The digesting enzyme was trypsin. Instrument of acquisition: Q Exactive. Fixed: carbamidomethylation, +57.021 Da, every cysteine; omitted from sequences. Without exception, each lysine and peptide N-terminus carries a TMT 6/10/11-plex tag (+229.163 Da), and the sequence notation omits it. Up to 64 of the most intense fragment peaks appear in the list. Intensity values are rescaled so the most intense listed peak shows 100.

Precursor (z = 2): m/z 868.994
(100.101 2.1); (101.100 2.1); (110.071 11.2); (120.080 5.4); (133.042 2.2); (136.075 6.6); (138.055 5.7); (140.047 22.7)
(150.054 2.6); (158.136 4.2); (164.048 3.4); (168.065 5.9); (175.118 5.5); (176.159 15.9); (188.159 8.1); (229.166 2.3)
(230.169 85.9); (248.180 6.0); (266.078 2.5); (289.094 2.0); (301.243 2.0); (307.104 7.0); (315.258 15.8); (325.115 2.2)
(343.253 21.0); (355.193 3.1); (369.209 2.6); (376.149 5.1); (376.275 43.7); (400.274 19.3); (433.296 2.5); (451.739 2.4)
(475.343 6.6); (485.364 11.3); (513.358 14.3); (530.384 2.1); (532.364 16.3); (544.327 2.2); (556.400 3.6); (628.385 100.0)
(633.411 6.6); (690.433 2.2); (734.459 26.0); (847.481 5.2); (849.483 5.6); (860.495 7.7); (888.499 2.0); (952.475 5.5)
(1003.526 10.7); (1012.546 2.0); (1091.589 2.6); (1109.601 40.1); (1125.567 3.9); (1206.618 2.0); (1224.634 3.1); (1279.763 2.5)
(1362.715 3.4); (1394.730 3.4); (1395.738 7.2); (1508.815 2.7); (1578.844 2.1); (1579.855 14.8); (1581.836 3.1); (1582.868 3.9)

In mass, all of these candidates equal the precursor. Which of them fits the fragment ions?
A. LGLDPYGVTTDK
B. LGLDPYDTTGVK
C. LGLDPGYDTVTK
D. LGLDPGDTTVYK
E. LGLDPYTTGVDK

B = LGLDPYDTTGVK. Per candidate, the matched b and y ions number 11 for A, 16 for B, 9 for C, 9 for D and 11 for E.

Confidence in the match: 99%
Fragment ions: y1 at 376.275 | y2 at 475.343 | y3 at 532.364 | y4 at 633.411 | y5 at 734.459 | y6 at 849.483 | y7 at 1012.546 | y8 at 1109.601 | y9 at 1224.634 | y11 at 1394.730 | b1 at 343.253 | b2 at 400.274 | b3 at 513.358 | b4 at 628.385 | b6 at 888.499 | b7 at 1003.526 | y8-18 at 1091.589 | y9-18 at 1206.618 | a1 at 315.258 | a3 at 485.364 | internal DPY at 376.149 | Y immonium at 136.075 | tag ion at 230.169